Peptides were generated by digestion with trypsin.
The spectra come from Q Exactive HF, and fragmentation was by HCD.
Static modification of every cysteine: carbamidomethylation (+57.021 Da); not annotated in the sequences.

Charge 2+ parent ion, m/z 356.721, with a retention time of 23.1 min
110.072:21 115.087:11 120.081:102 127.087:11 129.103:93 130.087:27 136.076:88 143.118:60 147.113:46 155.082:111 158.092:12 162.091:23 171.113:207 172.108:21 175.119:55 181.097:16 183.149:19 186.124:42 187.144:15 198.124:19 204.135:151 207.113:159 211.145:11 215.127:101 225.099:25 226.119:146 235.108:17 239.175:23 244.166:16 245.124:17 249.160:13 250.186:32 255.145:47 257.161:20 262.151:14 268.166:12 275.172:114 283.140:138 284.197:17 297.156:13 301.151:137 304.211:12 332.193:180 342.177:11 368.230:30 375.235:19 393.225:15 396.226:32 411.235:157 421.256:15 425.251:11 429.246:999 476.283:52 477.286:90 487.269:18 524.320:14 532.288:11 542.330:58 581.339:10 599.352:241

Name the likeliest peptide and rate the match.
IGLPGAGK (confidence 0.98)

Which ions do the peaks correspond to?
147.11,y1+
204.14,y2+
275.17,y3+
332.19,y4+
429.25,y5+
215.13,y5++
542.33,y6+
599.35,y7+
171.11,b2+
284.20,b3+
129.10,y1-H2O+
130.09,y1-NH3+
186.12,y2-H2O+
257.16,y3-H2O+
143.12,a2+
127.09,internal PG-CO
155.08,internal PG
183.15,internal LP-CO
211.15,internal LP
226.12,internal PGA
268.17,internal GLP
283.14,internal PGAG

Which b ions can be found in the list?
b2 and b3.

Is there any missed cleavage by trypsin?
No.

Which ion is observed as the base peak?
m/z 429.246 represents y5+, namely the last 5 residues (PGAGK), charge 1+.